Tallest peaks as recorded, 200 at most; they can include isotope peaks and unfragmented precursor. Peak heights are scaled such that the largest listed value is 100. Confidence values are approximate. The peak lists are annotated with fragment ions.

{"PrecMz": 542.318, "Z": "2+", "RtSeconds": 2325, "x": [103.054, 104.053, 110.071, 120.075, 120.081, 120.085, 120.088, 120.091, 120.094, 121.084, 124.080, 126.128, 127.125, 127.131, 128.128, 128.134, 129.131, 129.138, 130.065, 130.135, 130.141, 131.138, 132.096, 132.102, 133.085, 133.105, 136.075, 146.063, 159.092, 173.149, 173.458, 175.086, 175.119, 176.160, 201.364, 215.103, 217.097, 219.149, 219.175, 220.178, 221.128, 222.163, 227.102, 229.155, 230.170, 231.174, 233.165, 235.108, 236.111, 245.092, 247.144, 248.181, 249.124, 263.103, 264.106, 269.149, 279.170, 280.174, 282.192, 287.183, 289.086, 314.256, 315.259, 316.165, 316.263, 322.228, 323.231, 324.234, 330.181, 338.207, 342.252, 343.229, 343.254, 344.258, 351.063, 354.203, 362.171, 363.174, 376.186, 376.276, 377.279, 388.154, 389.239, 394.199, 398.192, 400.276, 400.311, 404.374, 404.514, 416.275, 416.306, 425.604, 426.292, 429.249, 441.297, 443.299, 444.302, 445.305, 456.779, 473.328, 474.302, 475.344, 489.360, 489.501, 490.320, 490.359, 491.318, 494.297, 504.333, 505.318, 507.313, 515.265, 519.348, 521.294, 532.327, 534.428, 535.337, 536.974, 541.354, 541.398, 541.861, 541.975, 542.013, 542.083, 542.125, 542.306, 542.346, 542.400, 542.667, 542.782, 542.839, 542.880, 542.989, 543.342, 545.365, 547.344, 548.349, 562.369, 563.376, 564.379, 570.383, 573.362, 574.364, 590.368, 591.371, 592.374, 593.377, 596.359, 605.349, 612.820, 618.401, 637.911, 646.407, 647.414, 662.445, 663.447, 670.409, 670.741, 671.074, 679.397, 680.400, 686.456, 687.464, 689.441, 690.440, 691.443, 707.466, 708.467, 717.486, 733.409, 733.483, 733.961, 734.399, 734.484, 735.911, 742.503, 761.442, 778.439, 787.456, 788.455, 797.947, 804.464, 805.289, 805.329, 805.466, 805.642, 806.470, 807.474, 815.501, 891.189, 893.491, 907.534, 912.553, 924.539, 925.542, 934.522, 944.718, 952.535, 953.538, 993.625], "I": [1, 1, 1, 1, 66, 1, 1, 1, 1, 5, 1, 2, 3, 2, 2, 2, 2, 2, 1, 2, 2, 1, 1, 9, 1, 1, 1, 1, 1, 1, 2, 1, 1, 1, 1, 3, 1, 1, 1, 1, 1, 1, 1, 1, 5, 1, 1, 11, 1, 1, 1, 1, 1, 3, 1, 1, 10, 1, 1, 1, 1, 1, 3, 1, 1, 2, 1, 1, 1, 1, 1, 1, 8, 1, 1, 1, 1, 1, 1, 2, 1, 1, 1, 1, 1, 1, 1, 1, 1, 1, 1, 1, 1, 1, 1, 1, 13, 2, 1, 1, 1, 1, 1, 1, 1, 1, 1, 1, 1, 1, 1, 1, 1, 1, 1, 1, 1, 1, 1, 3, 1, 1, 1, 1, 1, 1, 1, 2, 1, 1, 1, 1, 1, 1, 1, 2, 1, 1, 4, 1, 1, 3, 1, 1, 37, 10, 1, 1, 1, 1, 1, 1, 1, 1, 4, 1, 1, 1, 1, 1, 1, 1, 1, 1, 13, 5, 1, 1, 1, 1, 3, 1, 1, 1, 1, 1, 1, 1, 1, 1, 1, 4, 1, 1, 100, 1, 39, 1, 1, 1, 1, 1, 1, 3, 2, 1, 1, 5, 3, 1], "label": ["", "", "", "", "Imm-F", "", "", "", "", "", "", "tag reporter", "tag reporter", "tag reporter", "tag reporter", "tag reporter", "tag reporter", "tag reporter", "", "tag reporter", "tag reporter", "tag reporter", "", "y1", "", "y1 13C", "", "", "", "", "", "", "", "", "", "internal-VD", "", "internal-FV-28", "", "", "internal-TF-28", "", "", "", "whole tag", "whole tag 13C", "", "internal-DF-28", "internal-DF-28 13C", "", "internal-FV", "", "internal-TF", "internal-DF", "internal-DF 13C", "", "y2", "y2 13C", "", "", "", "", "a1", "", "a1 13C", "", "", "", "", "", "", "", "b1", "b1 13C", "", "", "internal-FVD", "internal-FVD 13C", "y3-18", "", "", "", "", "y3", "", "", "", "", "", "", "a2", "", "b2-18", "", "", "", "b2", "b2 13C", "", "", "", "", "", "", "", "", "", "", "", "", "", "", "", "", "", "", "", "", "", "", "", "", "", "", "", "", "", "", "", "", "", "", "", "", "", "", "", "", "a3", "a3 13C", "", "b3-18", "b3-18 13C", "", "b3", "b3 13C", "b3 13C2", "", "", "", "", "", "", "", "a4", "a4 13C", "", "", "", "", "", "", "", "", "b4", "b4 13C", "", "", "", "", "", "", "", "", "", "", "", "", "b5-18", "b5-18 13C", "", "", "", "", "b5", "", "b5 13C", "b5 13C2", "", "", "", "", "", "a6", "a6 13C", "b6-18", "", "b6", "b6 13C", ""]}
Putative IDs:
* (+229.16)-LTFVDFL (prob. 0.45)
* (+229.16)-ITFVDFL (prob. 0.45)
* (+229.16)-ITFVDFI (prob. 0.10)
Observed mass: 1082.621 Da

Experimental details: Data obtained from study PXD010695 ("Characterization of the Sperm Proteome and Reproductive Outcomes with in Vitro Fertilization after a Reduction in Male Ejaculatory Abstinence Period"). This one is from Homo sapiens. Proteolysis: trypsin. The mass spectrometer used was Orbitrap Fusion, with HCD as the fragmentation method.